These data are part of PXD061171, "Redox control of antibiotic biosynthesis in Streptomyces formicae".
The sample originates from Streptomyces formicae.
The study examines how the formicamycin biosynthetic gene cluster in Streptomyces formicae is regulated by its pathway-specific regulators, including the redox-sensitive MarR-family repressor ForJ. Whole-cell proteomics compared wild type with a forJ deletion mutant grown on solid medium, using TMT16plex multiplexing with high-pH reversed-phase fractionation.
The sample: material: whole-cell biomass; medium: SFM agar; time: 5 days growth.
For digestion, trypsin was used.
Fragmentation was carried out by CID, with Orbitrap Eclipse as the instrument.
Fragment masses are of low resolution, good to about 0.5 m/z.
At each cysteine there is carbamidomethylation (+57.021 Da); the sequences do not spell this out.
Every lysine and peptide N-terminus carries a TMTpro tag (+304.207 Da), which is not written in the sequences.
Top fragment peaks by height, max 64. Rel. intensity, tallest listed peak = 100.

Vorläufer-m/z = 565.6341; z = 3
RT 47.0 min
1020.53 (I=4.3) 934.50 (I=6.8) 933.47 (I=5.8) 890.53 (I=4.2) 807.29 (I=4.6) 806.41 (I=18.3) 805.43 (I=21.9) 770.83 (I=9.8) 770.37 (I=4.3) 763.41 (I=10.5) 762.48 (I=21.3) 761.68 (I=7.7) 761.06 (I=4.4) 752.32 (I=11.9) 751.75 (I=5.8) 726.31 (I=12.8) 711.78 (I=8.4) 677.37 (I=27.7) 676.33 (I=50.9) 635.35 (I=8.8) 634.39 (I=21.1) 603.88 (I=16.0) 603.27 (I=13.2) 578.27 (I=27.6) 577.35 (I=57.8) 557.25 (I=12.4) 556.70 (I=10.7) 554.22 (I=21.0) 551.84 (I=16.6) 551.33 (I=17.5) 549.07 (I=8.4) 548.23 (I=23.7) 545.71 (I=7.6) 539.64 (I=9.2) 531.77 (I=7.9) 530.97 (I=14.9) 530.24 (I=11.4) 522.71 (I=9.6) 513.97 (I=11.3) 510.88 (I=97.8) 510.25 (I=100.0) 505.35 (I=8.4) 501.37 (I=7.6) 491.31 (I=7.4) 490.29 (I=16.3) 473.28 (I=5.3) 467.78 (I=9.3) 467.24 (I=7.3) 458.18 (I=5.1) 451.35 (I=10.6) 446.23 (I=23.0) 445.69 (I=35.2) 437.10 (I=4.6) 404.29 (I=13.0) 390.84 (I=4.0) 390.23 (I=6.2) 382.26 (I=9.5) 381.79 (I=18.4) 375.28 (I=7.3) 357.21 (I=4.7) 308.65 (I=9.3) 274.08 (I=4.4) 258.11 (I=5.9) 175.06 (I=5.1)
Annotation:
| m/z | ion |
|---|---|
| 510.25 | b6++ |
| 577.35 | y5 |
| 676.33 | y6 |
| 445.69 | b5++ |
| 677.37 | y6 isotope |
| 578.27 | y5 isotope |
| 805.43 | y7 |
| 762.48 | b4 |
| 634.39 | b3 |
| 490.29 | y4 |
| 603.27 | b8++ |
| 404.29 | b1 |
| 763.41 | b4 isotope |
| 635.35 | b3 isotope |
| 505.35 | b2 |
| 501.37 | b6-H2O++ |
| 375.28 | y3 |
| 467.24 | y8++ |
| 933.47 | y8 |
| 473.28 | y4-NH3 |
| 175.06 | y1 |
| 357.21 | y3-H2O |
| 274.08 | y2 |
| 761.06 | b11++ |
| 890.53 | b5 |
Peptide candidates:
#1 VTEQQEVSDTVR, 99%
Modified residues: only the fixed ones
Theoretical neutral mass: 1693.8807 Da
Precursor mass error: -0.2 ppm
Taxon: Streptomyces formicae
Observed mass: 1693.880 Da